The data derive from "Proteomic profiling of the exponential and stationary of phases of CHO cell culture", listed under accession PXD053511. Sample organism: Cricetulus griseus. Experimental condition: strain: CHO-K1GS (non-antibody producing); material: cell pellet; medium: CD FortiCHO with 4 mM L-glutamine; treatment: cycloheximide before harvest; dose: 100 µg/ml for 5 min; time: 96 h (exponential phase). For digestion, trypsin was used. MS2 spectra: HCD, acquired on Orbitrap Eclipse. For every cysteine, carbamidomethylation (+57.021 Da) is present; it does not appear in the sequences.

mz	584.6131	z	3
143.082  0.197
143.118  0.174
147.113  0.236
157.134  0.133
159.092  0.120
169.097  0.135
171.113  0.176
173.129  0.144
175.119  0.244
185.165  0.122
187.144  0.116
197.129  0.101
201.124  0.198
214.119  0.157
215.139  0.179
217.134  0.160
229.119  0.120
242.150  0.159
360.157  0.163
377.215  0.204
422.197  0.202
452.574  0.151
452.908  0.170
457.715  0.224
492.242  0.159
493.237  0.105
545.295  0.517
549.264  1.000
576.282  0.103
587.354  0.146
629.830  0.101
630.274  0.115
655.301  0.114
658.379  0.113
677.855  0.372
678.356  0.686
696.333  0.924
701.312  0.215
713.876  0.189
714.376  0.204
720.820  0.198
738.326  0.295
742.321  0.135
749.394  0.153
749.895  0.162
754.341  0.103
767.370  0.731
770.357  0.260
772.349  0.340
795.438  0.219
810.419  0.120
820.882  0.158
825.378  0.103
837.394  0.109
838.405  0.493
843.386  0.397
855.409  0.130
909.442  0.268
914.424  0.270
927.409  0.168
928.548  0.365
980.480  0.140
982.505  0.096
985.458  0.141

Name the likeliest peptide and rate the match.
AAAGETEAAAAAAFGDTTR
Probability: 0.99

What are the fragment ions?
175.119 (y1) | 377.215 (y3) | 492.242 (y4) | 549.264 (y5) | 696.333 (y6) | 767.370 (y7) | 838.405 (y8) | 909.442 (y9) | 980.480 (y10) | 143.082 (b2) | 214.119 (b3) | 630.274 (b7) | 701.312 (b8) | 772.349 (b9) | 843.386 (b10) | 914.424 (b11) | 985.458 (b12) | 754.341 (b9-18) | 825.378 (b10-18)
Likely interfering peptide: YKGGTCAVAAPFDTVHIPEATK (4+), giving 147.113 (y1) | 545.295 (y5) | 658.379 (y6) | 738.326 (b7) | 795.438 (y7) | 837.394 (b8)